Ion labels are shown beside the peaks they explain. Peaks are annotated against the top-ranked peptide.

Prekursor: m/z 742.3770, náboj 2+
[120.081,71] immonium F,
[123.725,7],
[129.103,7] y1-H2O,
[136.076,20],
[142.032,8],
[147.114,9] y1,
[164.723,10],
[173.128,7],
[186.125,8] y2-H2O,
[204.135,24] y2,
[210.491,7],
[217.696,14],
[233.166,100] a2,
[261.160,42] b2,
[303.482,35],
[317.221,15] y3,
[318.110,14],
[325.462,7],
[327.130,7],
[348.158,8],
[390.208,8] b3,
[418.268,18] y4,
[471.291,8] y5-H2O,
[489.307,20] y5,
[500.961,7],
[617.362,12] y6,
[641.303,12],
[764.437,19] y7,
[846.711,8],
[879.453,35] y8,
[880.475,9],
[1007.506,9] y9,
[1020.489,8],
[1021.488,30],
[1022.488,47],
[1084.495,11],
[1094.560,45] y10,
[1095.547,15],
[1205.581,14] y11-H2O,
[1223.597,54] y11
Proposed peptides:
  FLESQDFQATIGK [99%]
Chemical formula: C67H102N16O22
Theoretical neutral mass: 1482.7355 Da
Precursor error: +2.7 ppm
Backbone bonds with an ion: 11 of 12
Neutral mass: 1482.739 Da
Order not fixed by the main ion series: F1-L2

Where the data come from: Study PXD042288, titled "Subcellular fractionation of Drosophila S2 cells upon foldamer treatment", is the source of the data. Source organism: Drosophila melanogaster. Conditions of this sample: material: cultured cells; medium: Schneider's Drosophila medium; time: 48 h. Digested with trypsin. Spectra were acquired by HCD fragmentation; the instrument was Q Exactive HF.